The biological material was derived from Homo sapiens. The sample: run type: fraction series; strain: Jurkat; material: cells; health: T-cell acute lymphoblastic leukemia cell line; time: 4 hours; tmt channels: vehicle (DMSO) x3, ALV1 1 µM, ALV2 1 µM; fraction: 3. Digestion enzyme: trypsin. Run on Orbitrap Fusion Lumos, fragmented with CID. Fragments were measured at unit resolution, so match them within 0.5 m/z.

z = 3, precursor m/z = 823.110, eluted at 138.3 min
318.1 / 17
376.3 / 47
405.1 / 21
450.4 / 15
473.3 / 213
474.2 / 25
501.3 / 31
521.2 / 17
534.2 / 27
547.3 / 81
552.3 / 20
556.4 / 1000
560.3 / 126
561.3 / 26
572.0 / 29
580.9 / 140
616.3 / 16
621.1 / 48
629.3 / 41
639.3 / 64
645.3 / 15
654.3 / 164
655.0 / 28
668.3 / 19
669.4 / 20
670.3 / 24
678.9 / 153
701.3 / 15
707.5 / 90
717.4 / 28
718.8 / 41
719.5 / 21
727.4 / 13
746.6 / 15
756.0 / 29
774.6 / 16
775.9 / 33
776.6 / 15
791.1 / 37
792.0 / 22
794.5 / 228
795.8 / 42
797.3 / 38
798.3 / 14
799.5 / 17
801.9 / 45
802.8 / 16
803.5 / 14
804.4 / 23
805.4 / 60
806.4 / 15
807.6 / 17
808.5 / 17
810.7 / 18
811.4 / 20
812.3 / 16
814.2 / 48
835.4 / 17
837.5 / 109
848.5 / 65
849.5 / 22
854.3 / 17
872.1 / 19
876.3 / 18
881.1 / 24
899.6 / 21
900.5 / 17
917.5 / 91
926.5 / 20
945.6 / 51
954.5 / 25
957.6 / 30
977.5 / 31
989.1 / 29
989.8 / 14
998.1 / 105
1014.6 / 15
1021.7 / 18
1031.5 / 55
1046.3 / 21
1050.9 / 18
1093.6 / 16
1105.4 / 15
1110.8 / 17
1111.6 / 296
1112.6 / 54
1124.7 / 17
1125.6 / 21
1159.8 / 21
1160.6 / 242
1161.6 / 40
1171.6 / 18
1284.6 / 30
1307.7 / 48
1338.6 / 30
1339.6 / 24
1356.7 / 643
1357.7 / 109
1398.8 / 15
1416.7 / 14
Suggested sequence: [TMT6plex]-LSGTESLNEPVPGYSFSPK[TMT6plex] [very strong]
Elemental formula: C106[13C]8H177N23[15N]2O35 | Monoisotopic mass: 2466.3048 Da | Backbone bonds with an ion: 13 of 18 | From protein: CWF19-like protein 1 (CWF19L1, Q69YN2) | Protein positions: 113-131 | Protein's organism: Homo sapiens | Observed mass: 2466.308 Da | Termini: one end was not made by the enzyme | Residues the ladder does not order: L1-E5, P12-G13
Annotation: 376.3 y(1); 473.3 y(2); 474.2 y(2) iso1; 556.4 y(8)²⁺; 560.3 y(3); 561.3 y(3) iso1; 580.9 b(9)²⁺; 629.3 b(10)²⁺; 654.3 y(10)²⁺; 678.9 b(11)²⁺; 707.5 y(4); 717.4 b(5); 756.0 b(13)²⁺; 775.9 y(12)²⁺; 794.5 y(5); 804.4 b(6); 837.5 b(14)²⁺; 881.1 b(15)²⁺; 917.5 b(7); 945.6 b(16)-H2O²⁺; 954.5 b(16)²⁺; 957.6 y(6); 998.1 b(17)²⁺; 1031.5 b(8); 1111.6 y(8); 1112.6 y(8) iso1; 1160.6 b(9); 1161.6 b(9) iso1; 1307.7 y(10); 1356.7 b(11); 1357.7 b(11) iso1